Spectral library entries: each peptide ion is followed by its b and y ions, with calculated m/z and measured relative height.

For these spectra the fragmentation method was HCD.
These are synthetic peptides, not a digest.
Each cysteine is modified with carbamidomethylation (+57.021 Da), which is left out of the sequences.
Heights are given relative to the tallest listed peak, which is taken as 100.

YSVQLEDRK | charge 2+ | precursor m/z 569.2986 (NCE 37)
-----
147.113 24 "y1"
251.103 56 "b2"
303.214 62 "y2"
330.687 3 "y5^2"
350.171 3 "b3"
394.717 7 "y6^2"
418.241 69 "y3"
444.251 8 "y7^2"
478.230 3 "b4"
487.767 8 "y8^2"
496.246 3 "b8^2"
547.283 55 "y4"
660.367 100 "y5"
788.426 88 "y6"
887.495 35 "y7"
974.527 35 "y8"
-----

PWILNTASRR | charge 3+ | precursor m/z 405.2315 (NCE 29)
-----
175.119 9 "y1"
284.139 15 "b2"
295.672 1 "y5^2"
352.694 6 "y6^2"
397.223 2 "b3"
409.236 27 "y7^2"
418.252 2 "y3"
465.778 87 "y8^2"
489.289 2 "y4"
510.307 1 "b4"
558.817 100 "y9^2"
590.337 2 "y5"
704.380 5 "y6"
817.464 6 "y7"
930.548 1 "y8"
-----

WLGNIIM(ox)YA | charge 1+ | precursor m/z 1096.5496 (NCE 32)
-----
253.118 8 "y2"
300.171 94 "b2"
357.192 25 "b3"
400.154 53 "y3"
471.235 100 "b4"
513.238 14 "y4"
584.319 100 "b5"
697.403 25 "b6"
844.439 6 "b7"
-----

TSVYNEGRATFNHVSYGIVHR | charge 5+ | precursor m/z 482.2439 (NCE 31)
-----
156.593 9 "y2^2"
175.119 35 "y1"
189.087 45 "b2"
206.127 16 "y3^2"
262.669 2 "y4^2"
288.155 3 "b3"
291.180 4 "y5^2"
312.178 43 "y2"
356.530 3 "y9^3"
372.711 6 "y6^2"
411.246 58 "y3"
416.227 8 "y7^2"
454.217 2 "b8^2"
465.761 8 "y8^2"
477.249 3 "y12^3"
524.330 6 "y4"
534.291 12 "y9^2"
555.266 3 "b15^3"
565.262 3 "b5"
571.969 11 "y15^3"
581.352 35 "y5"
591.312 6 "y10^2"
614.983 18 "y16^3"
652.998 65 "y17^3"
707.352 70 "y18^3"
739.345 3 "b13^2"
744.415 28 "y6"
831.447 100 "y7"
921.972 2 "y16^2"
930.516 20 "y8"
-----

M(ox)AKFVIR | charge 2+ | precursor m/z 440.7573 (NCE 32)
-----
175.119 21 "y1"
219.080 8 "b2"
267.674 4 "y4^2"
288.203 11 "y2"
297.159 1 "b5^2"
331.721 16 "y5^2"
347.175 2 "b3"
367.240 7 "y6^2"
387.271 26 "y3"
494.243 2 "b4"
534.340 100 "y4"
593.312 3 "b5"
662.435 36 "y5"
706.396 1 "b6"
733.472 14 "y6"
-----

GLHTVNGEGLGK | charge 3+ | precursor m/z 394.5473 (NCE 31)
-----
147.113 17 "y1"
159.113 3 "y3^2"
171.113 6 "b2"
187.624 3 "y4^2"
204.134 82 "y2"
252.145 1 "y5^2"
254.648 1 "b5^2"
280.656 3 "y6^2"
308.172 15 "b3"
317.218 16 "y3"
374.240 100 "y4"
409.219 19 "b4"
503.282 11 "y5"
508.288 13 "b5"
560.304 27 "y6"
622.331 4 "b6"
674.347 6 "y7"
679.352 11 "b7"
865.416 1 "b9"
-----

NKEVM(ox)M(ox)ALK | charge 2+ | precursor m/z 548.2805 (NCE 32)
-----
147.113 100 "y1"
243.145 19 "b2"
260.197 21 "y2"
372.188 21 "b3"
383.167 18 "b6^2"
491.259 29 "y8^2"
724.373 39 "y6"
853.416 59 "y7"
949.448 18 "b8"
-----

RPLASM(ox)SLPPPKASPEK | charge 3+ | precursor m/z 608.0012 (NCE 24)
-----
147.113 6 "y1"
336.679 4 "b6^2"
373.208 3 "y3"
378.716 1 "y7^2"
380.195 23 "b7^2"
427.243 7 "y8^2"
436.737 14 "b8^2"
475.769 100 "y9^2"
485.263 9 "b9^2"
525.314 2 "b5"
532.311 3 "y10^2"
672.350 5 "b6"
681.882 1 "b13^2"
725.398 3 "b14^2"
756.425 9 "y7"
759.382 36 "b7"
838.445 8 "b16^2"
853.478 22 "y8"
872.466 51 "b8"
950.531 85 "y9"
-----

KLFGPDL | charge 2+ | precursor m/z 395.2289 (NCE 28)
-----
132.102 73 "y1"
223.642 1 "b4^2"
242.186 15 "b2"
247.129 21 "y2"
272.168 1 "b5^2"
329.682 2 "b6^2"
344.182 27 "y3"
389.255 33 "b3"
401.203 31 "y4"
446.276 46 "b4"
543.329 6 "b5"
548.271 9 "y5"
658.356 100 "b6"
661.356 1 "y6"
-----

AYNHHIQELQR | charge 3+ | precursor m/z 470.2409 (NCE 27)
-----
175.119 11 "y1"
208.634 1 "y3^2"
235.108 17 "b2"
303.178 9 "y2"
312.138 6 "b5^2"
337.185 3 "y5^2"
349.151 1 "b3"
368.680 8 "b6^2"
393.727 7 "y6^2"
416.262 17 "y3"
432.709 16 "b7^2"
462.257 34 "y7^2"
486.210 4 "b4"
497.230 11 "b8^2"
530.786 43 "y8^2"
545.304 39 "y4"
553.773 4 "b9^2"
587.807 100 "y9^2"
617.802 1 "b10^2"
623.268 30 "b5"
669.339 34 "y10^2"
673.363 43 "y5"
736.353 6 "b6"
786.447 18 "y6"
864.411 1 "b7"
923.506 22 "y7"
993.454 1 "b8"
1106.538 1 "b9"
-----

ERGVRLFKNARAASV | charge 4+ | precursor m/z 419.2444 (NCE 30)
-----
118.086 15 "y1"
205.118 7 "y2"
286.151 1 "b2"
299.675 3 "b5^2"
329.535 1 "b8^3"
356.217 1 "b6^2"
367.549 2 "b9^3"
391.228 1 "b10^3"
429.751 4 "b7^2"
443.262 8 "b11^3"
466.941 9 "b12^3"
490.620 33 "b13^3"
493.798 8 "b8^2"
503.294 2 "y5"
519.630 100 "b14^3"
550.820 1 "b9^2"
574.331 4 "y6"
586.338 1 "b10^2"
688.374 2 "y7"
699.907 1 "b12^2"
735.426 1 "b13^2"
-----

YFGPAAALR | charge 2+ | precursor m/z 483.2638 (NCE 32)
-----
175.119 5 "y1"
251.161 1 "y5^2"
288.203 1 "y2"
299.687 16 "y6^2"
311.139 8 "b2"
328.198 3 "y7^2"
359.240 5 "y3"
368.160 2 "b3"
401.732 1 "y8^2"
430.277 9 "y4"
501.314 12 "y5"
598.367 19 "y6"
655.389 100 "y7"
802.457 16 "y8"
-----

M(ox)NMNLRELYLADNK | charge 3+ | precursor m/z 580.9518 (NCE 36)
-----
147.113 46 "y1"
261.156 100 "y2"
262.086 24 "b2"
376.183 21 "y3"
393.126 10 "b3"
447.220 48 "y4"
453.202 9 "b7^2"
509.744 3 "b8^2"
560.304 34 "y5"
561.301 12 "y9^2"
617.843 6 "y10^2"
674.865 16 "y11^2"
723.367 25 "y6"
740.385 12 "y12^2"
797.406 5 "y13^2"
905.397 6 "b7"
1018.481 15 "b8"
-----

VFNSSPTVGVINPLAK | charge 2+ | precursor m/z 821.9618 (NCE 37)
-----
147.113 9 "y1"
218.150 25 "y2"
247.144 55 "b2"
331.234 7 "y3"
361.187 20 "b3"
428.287 100 "y4"
448.219 5 "b4"
535.251 3 "b5"
542.330 48 "y5"
554.840 4 "y11^2"
655.414 28 "y6"
754.482 8 "y7"
811.504 48 "y8"
910.572 16 "y9"
1011.620 10 "y10"
1108.672 49 "y11"
1195.704 8 "y12"
1282.737 4 "y13"
1396.779 3 "y14"
-----